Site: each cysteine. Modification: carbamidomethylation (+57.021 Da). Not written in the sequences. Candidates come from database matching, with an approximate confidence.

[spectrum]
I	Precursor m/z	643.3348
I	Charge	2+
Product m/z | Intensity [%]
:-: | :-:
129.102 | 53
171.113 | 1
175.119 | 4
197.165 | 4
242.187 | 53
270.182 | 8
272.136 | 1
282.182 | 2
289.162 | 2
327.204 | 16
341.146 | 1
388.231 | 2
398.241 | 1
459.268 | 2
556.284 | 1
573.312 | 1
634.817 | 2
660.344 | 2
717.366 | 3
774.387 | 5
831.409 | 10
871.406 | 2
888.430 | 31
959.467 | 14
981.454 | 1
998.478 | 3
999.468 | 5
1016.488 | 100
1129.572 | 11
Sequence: not identified

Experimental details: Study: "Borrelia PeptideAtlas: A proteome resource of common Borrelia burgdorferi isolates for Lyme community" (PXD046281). Origin (species): Borreliella burgdorferi. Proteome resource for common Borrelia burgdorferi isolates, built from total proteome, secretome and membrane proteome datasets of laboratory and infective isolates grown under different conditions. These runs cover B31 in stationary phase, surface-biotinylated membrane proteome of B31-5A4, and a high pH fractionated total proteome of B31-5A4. Sample details: run type: fraction series; strain: B31-5A4; extract: total proteome, high pH reversed-phase fractionation; fraction: fraction 14.